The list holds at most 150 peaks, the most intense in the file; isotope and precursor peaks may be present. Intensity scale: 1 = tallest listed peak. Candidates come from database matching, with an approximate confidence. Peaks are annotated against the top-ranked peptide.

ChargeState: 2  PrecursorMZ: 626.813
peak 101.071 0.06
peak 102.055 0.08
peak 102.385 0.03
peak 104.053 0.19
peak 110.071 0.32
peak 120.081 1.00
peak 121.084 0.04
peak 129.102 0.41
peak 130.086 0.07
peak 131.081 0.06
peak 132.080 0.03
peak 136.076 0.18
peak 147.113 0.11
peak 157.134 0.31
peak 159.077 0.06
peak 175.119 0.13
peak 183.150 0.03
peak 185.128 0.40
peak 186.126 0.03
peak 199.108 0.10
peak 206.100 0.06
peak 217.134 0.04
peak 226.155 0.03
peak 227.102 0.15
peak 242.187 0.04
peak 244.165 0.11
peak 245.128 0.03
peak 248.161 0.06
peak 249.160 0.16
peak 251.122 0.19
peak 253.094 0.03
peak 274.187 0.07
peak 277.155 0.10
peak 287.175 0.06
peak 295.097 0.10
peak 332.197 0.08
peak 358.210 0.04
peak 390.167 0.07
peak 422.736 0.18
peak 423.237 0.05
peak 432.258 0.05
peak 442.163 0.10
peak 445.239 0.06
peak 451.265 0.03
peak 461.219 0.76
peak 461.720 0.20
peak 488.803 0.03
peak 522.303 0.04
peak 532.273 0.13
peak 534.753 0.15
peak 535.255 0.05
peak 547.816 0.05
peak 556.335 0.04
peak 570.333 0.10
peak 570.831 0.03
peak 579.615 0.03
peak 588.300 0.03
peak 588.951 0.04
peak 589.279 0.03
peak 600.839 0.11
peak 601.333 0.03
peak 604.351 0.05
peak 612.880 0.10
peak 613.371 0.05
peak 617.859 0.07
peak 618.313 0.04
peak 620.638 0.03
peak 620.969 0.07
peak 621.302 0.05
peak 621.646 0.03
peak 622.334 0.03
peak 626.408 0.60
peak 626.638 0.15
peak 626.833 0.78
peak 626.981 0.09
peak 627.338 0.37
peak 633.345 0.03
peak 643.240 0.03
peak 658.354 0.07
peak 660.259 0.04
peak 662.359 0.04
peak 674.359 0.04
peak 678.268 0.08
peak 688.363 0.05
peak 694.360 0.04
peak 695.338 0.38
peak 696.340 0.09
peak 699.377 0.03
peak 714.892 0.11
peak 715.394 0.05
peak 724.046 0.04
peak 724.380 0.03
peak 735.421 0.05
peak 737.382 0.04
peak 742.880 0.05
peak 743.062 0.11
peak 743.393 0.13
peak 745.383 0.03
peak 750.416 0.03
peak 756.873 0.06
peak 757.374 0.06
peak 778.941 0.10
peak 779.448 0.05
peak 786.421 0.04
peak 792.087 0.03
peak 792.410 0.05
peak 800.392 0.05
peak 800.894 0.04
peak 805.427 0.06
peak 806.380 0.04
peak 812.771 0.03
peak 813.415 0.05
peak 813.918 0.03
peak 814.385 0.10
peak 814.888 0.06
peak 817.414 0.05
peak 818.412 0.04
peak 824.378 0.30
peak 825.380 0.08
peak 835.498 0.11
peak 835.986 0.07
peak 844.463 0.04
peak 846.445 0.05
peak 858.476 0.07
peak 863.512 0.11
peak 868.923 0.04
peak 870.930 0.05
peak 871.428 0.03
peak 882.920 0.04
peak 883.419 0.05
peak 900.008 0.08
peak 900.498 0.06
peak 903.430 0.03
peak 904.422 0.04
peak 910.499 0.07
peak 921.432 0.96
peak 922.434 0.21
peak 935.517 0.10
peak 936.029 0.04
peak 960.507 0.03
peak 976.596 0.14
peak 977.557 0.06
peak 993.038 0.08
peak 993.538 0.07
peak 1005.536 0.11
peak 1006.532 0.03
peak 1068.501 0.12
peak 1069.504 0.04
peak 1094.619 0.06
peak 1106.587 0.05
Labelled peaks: y1 at 147.11 | y2 at 244.17 | y3 at 358.21 | y4 at 445.24 | y5 at 532.27 | y6 at 695.34 | y7 at 824.38 | y8 at 921.43 | y8^2 at 461.22 | y9 at 1068.50 | y9^2 at 534.75 | b2 at 185.13 | b3 at 332.20 | y1-H2O at 129.10 | y1-NH3 at 130.09 | y2-H2O at 226.16 | a2 at 157.13 | internal PE-CO at 199.11 | internal FP-CO at 217.13 | internal PE at 227.10 | internal FP at 245.13 | internal PEY at 390.17 | internal PEYSSN at 678.27 | immonium E at 102.06 | immonium F at 120.08 | immonium Y at 136.08 | immonium F+i at 121.08 | y8^2+i at 461.72 | y9^2+i at 535.26 | y6+i at 696.34 | y7+i at 825.38 | y8+i at 922.43 | y9+i at 1069.50
Ranked matches: {"ALFPEYSSNPK": "firm, 99%"}
Molecular formula: C58H85N13O18
Calculated monoisotopic mass: 1251.6136 Da
Order not shown by the fragments: A1-L2
Apparently also in the isolation window: SASELRTLFTK [z=2] - b2 at 159.08 | y2 at 248.16 | b7 at 745.38 | b9 at 1005.54 | y9 at 1094.62 | b10 at 1106.59

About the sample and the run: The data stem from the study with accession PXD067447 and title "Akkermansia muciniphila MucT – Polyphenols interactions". The sample was sourced from Akkermansia muciniphila ATCC BAA-835. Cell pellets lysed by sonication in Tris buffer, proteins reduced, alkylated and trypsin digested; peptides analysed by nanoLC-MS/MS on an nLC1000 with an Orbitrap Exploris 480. Sample details: strain: MucT (ATCC BAA-835); material: cells; medium: basal medium; treatment: vehicle control; time: 21 h. Enzyme used for proteolysis: trypsin. Spectra were recorded on Orbitrap Exploris 480 using HCD fragmentation.